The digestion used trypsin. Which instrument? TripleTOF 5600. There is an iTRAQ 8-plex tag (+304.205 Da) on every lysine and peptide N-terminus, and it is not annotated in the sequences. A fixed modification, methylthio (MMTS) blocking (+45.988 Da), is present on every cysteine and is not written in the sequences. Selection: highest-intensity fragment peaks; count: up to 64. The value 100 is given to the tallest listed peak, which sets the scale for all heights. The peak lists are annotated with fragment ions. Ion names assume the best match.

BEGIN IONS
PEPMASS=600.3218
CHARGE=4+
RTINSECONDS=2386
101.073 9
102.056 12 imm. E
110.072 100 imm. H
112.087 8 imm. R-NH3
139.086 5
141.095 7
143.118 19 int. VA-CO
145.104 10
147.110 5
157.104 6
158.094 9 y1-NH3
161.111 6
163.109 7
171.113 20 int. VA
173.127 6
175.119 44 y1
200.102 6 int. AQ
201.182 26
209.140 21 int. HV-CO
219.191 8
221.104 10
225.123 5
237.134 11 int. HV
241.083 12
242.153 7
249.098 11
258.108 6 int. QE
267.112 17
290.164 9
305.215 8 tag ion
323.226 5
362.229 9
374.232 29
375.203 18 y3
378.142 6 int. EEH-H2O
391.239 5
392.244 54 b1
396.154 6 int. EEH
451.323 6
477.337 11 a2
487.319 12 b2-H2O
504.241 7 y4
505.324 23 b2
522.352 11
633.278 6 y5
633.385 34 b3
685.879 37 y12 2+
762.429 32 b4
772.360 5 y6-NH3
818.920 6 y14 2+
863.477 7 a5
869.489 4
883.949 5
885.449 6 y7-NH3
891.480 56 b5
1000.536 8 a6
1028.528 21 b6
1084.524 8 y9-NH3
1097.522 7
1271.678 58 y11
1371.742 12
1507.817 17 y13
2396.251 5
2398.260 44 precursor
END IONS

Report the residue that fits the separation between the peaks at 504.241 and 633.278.
The difference is 129.037, which corresponds to glutamate (E), residue mass 129.043.

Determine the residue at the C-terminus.
That is arginine (R).

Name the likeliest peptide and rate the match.
SLQEEHVAVAQLREEAER [secure]

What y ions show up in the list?
y1, y3, y4, y5, y11, y12, y13 and y14.

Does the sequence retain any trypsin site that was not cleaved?
1; cleavage was missed after R13.

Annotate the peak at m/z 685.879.
That's y12 2+ at m/z 685.879, in other words the last 12 residues (VAVAQLREEAER), charge 2+.

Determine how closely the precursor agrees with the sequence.
Calculated m/z: 600.3212; error: +1.1 ppm.